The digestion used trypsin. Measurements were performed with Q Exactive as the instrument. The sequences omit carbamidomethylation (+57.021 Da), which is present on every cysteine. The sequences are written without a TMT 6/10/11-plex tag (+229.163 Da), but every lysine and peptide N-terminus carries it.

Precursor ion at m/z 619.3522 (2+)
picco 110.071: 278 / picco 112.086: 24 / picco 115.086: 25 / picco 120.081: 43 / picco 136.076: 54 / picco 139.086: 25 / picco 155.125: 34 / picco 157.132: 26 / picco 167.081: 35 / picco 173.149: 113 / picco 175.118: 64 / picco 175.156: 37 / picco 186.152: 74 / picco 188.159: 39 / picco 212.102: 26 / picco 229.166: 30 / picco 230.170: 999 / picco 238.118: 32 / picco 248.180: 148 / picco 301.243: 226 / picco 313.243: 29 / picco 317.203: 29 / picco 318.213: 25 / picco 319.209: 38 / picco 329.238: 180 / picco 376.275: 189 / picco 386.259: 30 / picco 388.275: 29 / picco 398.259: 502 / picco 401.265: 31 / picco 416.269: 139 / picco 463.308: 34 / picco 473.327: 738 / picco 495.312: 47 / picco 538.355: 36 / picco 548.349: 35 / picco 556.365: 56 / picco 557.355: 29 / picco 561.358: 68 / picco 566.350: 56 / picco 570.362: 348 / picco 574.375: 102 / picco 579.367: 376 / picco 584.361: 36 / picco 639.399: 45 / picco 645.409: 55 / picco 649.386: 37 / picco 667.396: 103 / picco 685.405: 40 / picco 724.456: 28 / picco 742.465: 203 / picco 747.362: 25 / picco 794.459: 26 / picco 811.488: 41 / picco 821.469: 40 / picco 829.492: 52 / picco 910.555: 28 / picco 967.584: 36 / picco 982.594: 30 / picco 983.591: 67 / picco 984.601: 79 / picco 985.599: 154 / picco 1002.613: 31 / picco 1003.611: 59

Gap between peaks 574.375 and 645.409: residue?
Observed difference: 71.034. Matching residue: alanine (A). Residue mass: 71.037.

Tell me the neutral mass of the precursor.
By the relation M = (m/z − 1.00728) × 2, M is 1236.690 Da.

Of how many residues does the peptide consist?
The peptide has 7 residues.

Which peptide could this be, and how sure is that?
- VS[Phospho]PATPK	0.99

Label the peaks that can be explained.
whole tag (230.170), a1 (301.243), b1 (329.238), y1 (376.275), b2-H3PO4 (398.259), y2 (473.327), b3-H3PO4 (495.312), y3-H2O (556.365), b4-H3PO4 (566.350), precursor-H3PO4 2+ (570.362), y3 (574.375), y4 (645.409), b5-H3PO4 (667.396), y5-H2O (724.456), y5 (742.465), b5-H2O (747.362), y6-H3PO4 (811.488)

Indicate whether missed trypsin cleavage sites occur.
None were missed.

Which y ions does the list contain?
y1, y2, y3, y4 and y5.

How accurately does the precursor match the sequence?
The expected m/z is 619.3515, making the error +1.1 ppm.

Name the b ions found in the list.
b1.